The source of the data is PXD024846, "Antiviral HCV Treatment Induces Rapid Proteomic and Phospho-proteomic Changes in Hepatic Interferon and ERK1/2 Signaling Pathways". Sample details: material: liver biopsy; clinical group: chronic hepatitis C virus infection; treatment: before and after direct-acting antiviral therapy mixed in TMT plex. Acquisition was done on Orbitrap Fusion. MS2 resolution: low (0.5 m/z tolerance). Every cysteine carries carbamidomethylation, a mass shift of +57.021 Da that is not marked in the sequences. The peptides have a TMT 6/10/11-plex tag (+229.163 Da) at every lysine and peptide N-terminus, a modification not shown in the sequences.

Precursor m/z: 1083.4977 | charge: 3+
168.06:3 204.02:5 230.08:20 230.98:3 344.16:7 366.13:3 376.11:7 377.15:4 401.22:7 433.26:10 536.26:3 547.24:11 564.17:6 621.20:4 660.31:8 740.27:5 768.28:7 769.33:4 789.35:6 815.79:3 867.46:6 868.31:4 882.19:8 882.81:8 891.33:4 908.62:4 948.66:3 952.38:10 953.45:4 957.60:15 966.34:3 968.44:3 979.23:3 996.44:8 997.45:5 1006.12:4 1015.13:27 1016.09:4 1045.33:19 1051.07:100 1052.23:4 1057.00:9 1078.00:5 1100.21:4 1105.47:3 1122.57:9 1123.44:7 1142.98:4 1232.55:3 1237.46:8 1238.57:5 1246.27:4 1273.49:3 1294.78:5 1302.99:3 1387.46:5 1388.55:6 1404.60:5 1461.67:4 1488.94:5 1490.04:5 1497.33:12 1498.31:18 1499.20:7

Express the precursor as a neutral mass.
The m/z less the proton mass (1.00728), all multiplied by 3, is 3247.471 Da.

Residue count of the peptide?
24 amino acid residues.

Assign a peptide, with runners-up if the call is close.
NGYGFVEFEDS(+79.97)RDADDAVYELNGK, probability 99%

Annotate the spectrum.
344.16 [b1+], 376.11 [y1+], 401.22 [b2+], 433.26 [y2+], 536.26 [a3+], 547.24 [y3+], 564.17 [b3+], 621.20 [b4+], 660.31 [y4+], 740.27 [a5+], 768.28 [b5+], 769.33 [b5+ 13C], 789.35 [y5+], 867.46 [b6+], 868.31 [b6+ 13C], 952.38 [y6+], 953.45 [y6+ 13C], 957.60 [b15-H3PO4++], 968.44 [a7+], 996.44 [b7+], 1015.13 [b16-H3PO4++], 1045.33 [y16-NH3++], 1051.07 [precursor-H3PO4+++], 1078.00 [y17-H3PO4++], 1105.47 [y8-NH3+], 1122.57 [y8+], 1123.44 [y8+ 13C], 1237.46 [y9+], 1238.57 [y9+ 13C], 1302.99 [b21-H3PO4++], 1387.46 [b10+], 1388.55 [b23-H3PO4++]